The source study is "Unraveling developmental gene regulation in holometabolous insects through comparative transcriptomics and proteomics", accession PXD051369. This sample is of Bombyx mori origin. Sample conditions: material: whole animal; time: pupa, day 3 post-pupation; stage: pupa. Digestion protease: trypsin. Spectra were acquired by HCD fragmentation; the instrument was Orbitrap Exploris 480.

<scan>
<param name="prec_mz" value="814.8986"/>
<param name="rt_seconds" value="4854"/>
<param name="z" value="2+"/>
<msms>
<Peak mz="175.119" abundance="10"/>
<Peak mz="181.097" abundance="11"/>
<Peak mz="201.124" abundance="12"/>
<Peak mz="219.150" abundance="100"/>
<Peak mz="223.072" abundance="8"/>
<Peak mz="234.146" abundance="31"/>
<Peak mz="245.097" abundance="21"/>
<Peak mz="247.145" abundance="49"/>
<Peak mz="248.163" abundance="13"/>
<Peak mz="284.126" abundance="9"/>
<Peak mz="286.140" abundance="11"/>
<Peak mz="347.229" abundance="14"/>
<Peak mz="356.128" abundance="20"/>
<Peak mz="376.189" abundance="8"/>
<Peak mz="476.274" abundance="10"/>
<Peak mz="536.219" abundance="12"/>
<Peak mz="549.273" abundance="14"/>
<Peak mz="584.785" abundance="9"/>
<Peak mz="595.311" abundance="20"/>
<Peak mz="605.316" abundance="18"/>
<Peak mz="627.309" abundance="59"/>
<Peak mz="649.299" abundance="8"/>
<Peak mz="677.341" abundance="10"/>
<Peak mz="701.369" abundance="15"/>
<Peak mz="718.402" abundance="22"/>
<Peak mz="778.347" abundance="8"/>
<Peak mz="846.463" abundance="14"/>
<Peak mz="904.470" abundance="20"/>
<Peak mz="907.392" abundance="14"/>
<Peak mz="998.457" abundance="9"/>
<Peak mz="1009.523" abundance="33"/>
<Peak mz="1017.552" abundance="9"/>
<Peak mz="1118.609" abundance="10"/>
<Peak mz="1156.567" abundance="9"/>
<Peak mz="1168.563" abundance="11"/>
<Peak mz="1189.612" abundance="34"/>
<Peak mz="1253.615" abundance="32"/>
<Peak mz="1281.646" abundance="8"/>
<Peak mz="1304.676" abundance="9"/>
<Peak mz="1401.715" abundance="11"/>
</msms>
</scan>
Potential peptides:
- FVEPM[+15.9949]YQIEEISK | 99%
Modifications: oxidation on M5 | Chemical formula: C74H113N15O24S | Intensity explained: 70% | Protein's organism: Bombyx mori | Precursor neutral mass: 1627.783 Da | Stretches of unproven order: F1-V2, S12-K13
Fragment ions:
mz,ion
234.146,y2
347.229,y3
476.274,y4
605.316,y5
718.402,y6
846.463,y7
1009.523,y8
1156.567,y9
1253.615,y10
627.309,y10 2+
247.145,b2
376.189,b3
701.369,y6-NH3
1189.612,y10-CH4SO
595.311,y10-CH4SO 2+
219.150,a2
201.124,IS internal
245.097,PM[+15.9949] internal
536.219,PM[+15.9949]YQ internal
778.347,PM[+15.9949]YQIE internal
Probably mixed in: EVPGETINLQTC[+57.0215]LR/2 at m/z 815.42, with y1 175.119, y5 677.341, y7 904.470, y8 1017.552, y9 1118.609, y11 1304.676, y12 1401.715